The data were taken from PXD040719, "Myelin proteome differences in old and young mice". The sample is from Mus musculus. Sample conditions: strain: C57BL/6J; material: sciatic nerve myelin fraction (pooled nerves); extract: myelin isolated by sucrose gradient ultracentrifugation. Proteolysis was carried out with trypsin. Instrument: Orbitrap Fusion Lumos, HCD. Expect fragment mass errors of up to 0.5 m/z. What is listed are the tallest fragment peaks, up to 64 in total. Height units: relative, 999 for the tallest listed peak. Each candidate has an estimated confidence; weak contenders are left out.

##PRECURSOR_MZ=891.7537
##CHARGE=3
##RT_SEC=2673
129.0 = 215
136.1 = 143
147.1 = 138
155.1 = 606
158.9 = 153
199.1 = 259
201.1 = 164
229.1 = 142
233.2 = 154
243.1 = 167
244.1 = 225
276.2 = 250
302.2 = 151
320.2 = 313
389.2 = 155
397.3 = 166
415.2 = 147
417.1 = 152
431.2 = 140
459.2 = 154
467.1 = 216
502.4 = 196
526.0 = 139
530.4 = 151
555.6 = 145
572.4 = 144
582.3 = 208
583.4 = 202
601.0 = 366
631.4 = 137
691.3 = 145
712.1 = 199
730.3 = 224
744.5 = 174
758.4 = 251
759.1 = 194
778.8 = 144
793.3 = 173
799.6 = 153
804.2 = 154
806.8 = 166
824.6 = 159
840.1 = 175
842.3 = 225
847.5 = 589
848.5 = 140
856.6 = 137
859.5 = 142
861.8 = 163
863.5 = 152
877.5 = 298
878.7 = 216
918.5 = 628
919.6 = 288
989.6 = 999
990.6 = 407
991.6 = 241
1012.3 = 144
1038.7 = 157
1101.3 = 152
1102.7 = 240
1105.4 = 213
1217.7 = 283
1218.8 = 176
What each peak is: 147.1 [y1], 276.2 [y2], 389.2 [y3], 502.4 [y4], 631.4 [y5], 744.5 [y6], 847.5 [y7], 918.5 [y8], 989.6 [y9], 1102.7 [y10], 1217.7 [y11], 415.2 [b4], 730.3 [b6], 877.5 [b7], 1105.4 [b9], 397.3 [b4-H2O], 859.5 [b7-H2O], 848.5 [y7 13C], 919.6 [y8 13C], 1218.8 [y11 13C]
Suggested sequence: EGIDWEFIDFGM(ox)DLAACIELIEK (99%)
Modified residues: oxidation on M12
Theoretical neutral mass: 2672.2390 Da
Mass error: +0.1 ppm
Intensity explained: 39%
Source protein: Myosin-4 (Myh4, Q5SX39)
Residues: 507-529
Organism: Mus musculus
Precursor neutral mass: 2672.239 Da
Order not fixed by the main ion series: E1-D4, W5-E6, I8-D9, F10-M12